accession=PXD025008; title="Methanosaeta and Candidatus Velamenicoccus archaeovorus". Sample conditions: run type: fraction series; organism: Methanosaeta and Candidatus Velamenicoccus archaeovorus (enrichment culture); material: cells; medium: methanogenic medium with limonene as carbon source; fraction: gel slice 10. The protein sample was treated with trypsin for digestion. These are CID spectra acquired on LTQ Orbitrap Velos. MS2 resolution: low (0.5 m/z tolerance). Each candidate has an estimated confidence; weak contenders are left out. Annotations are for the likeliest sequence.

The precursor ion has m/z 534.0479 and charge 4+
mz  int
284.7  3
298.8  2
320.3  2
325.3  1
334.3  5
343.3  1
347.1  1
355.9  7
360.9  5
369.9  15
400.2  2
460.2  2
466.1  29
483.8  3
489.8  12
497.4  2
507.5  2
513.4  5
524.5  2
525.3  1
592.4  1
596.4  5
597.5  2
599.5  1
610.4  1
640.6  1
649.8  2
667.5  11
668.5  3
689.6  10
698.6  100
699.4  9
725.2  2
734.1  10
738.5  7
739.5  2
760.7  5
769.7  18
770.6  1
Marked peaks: b8++ at 369.9; b4 at 400.2; y12+++ at 466.1; y13+++ at 489.8; b11-H2O++ at 524.5; b6 at 596.4; b6 M+1 at 597.5; b7 at 667.5; b7 M+1 at 668.5; y12-H2O++ at 689.6; y12++ at 698.6; y13++ at 734.1; b8 at 738.5; b8 M+1 at 739.5; y14++ at 769.7
Rank 1: KTLGPVAAPTEVHFVNDLPK (near certain)
PTMs: none
Monoisotopic mass: 2132.1630 Da
Precursor error: -0.2 ppm
Matched intensity: 78%
Bonds covered: 4 of 19
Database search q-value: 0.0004
Order not fixed by the main ion series: K1-G4, P5-V6, P9-K20